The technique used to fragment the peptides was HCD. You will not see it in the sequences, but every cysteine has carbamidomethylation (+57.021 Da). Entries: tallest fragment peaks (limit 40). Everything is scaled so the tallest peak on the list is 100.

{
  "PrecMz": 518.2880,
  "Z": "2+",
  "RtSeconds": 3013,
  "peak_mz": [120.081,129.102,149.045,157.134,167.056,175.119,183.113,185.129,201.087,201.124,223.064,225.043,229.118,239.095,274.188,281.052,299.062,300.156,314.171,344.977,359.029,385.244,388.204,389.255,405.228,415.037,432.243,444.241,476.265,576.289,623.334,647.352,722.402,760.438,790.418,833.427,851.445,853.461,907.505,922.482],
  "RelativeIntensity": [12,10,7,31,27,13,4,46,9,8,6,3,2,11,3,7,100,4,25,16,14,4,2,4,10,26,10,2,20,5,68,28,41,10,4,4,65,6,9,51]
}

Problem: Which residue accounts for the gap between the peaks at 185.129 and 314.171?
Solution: The step is 129.042; glutamate (E) has residue mass 129.043 and matches it.

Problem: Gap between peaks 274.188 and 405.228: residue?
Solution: The gap equals 131.040 and corresponds to methionine (M), which has a residue mass of 131.040.

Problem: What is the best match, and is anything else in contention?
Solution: IAEVFAMVR
Est. probability: 99%
Other contenders: -

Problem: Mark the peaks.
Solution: 623.334 (y5); 851.445 (y7); 922.482 (y8); 185.129 (b2); 722.402 (y6); 157.134 (a2); 314.171 (b3); 476.265 (y4); 175.119 (y1); 120.081 (immonium F); 405.228 (y3); 201.087 (internal AE); 201.124 (internal EV-CO); 300.156 (internal AEV); 833.427 (y7-H2O); 274.188 (y2); 388.204 (y3-NH3); 229.118 (internal EV)